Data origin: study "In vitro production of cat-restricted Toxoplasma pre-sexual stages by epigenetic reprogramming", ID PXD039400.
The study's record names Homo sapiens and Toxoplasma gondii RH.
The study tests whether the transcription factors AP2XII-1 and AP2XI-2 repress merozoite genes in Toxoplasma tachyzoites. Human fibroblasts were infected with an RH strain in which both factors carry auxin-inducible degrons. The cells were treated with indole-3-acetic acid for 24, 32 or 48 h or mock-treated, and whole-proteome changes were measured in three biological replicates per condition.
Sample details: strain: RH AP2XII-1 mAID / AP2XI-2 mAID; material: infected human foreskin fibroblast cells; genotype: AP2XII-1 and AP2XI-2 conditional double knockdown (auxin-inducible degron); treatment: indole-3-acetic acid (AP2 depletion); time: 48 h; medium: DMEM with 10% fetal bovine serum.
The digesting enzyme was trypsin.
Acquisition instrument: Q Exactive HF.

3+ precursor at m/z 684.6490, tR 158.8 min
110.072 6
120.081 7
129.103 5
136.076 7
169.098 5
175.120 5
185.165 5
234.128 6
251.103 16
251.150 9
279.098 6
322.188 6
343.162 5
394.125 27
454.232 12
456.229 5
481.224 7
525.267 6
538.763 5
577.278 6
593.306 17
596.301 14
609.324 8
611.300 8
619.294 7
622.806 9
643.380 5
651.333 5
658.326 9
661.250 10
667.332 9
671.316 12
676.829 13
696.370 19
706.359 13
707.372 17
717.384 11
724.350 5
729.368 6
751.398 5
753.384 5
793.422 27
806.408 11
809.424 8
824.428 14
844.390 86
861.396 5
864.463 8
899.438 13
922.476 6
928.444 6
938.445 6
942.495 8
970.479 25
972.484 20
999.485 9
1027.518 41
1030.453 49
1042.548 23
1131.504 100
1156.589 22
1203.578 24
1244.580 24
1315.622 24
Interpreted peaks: 175.12 = y1, 844.39 = y6, 1030.45 = y8, 1131.50 = y9, 1244.58 = y10, 1315.62 = y11, 279.10 = b2, 394.13 = b3, 251.10 = a2, 169.10 = internal PA, 110.07 = imm(H), 120.08 = imm(F), 136.08 = imm(Y)
Candidate peptides:
1. DYDVFPAITGEPHQFC[Carbamidomethyl]R (0.98)
Calculated mass: 2050.9207 Da; Bonds covered: 8 of 16; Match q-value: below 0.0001; Protein: SAG-related sequence protein SRS48Q (TGRH88_038580, A0A7J6JXL1); Species: Toxoplasma gondii; Precursor neutral mass: 2050.925 Da; Stretches of unproven order: D1-Y2, V4-P6, G10-E11, P12-C16